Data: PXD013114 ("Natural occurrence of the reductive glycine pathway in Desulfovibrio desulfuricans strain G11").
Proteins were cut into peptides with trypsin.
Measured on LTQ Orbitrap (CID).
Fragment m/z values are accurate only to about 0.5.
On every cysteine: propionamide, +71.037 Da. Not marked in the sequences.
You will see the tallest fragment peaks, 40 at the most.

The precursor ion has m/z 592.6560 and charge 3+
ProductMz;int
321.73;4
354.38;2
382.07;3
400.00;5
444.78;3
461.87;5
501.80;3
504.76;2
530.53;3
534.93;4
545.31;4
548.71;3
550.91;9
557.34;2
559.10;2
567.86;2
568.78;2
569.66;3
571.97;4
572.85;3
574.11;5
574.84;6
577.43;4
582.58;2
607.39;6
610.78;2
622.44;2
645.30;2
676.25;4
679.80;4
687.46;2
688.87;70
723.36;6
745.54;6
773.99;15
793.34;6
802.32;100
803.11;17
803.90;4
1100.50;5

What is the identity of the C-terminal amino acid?
Lysine, written K.

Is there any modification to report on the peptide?
No, none.

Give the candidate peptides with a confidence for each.
TAGGLYIPDTAKEKPSK (confident, 99%)

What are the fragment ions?
802.32	y15(2+)
688.87	y12(2+)
773.99	y14(2+)
550.91	y10(2+)
607.39	y11(2+)
745.54	y13(2+)
723.36	b14(2+)
1100.50	y10
400.00	b5
676.25	b7
382.07	b5-18

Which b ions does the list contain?
b5, b7 and b14.

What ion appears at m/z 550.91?
m/z 550.91 is identified as y10(2+), representing the last 10 residues (PDTAKEKPSK), charge 2+.